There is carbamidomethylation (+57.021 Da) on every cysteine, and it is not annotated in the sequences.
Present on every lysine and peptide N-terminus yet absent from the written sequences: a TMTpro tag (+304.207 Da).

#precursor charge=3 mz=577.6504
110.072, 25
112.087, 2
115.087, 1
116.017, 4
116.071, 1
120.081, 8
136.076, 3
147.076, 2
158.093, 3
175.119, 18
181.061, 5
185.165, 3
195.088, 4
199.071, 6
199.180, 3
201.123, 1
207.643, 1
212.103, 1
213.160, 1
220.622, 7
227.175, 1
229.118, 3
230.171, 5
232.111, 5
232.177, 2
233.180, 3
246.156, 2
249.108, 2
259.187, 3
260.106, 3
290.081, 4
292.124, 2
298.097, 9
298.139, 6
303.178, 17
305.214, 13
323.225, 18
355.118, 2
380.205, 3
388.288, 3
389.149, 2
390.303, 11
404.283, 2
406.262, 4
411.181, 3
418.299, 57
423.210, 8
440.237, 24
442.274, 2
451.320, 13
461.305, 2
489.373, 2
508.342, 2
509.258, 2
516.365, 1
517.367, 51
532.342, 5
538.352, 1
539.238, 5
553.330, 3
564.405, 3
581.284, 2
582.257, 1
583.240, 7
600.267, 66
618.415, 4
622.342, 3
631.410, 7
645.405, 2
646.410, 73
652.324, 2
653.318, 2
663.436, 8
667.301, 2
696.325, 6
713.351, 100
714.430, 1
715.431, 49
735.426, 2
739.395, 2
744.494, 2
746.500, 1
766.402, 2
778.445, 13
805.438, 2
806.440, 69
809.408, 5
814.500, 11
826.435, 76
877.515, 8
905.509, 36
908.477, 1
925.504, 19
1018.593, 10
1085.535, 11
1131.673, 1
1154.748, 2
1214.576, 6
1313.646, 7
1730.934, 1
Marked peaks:
- 175.119: y1 +R
- 246.156: y2 +A
- 303.178: y3 +G
- 440.237: y4 +H
- 220.622: y4^2+
- 600.267: y5 +C
- 713.351: y6 +L
- 826.435: y7 +I
- 925.504: y8 +V
- 1085.535: y9 +C
- 1214.576: y10 +E
- 1313.646: y11 +V
- 418.299: b1 +I
- 517.367: b2 +V
- 646.410: b3 +E
- 806.440: b4 +C
- 905.509: b5 +V
- 1018.593: b6 +I
- 1131.673: b7 +L
- 158.093: y1-17
- 423.210: y4-17
- 583.240: y5-17
- 292.124: y5-17^2+
- 696.325: y6-17
- 809.408: y7-17
- 908.477: y8-17
- 390.303: a1
- 489.373: a2
- 618.415: a3
- 778.445: a4
- 877.515: a5
- 1730.934: prec
- 185.165: VI-28 internal
- 195.088: HG internal
- 199.180: IL-28 internal
- 201.123: VE-28 internal
- 213.160: VI internal
- 227.175: IL internal
- 229.118: VE internal
- 232.111: CV-28 internal
- 260.106: CV internal
- 290.081: EC internal
- 298.097: CH internal
- 355.118: CHG internal
- 389.149: VEC internal
- 411.181: LCH internal
- 110.072: immonium H
- 112.087: immonium R-17
- 305.214: intact tag
Proposed peptides:
  IVECVILCHGAR: 99%
Modified residues: only the fixed ones | Chemical formula: C68[13C]7H128N20[15N]2O20S2 | Calculated mass: 1729.9292 Da | Mass error: +0.1 ppm | Bonds covered: 11 of 11 | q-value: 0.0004

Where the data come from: organism=Python bivittatus. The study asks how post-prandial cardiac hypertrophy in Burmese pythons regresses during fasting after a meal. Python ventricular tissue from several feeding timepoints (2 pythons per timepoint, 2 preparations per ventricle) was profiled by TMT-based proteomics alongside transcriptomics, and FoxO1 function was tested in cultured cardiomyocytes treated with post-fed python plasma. Experimental condition: material: heart ventricle tissue; mixed: pooled feeding timepoints (TMT multiplex). Digestion enzyme: trypsin. The mass spectrometer was Q Exactive HF-X. Note that fragments of known charge are reported as if singly charged.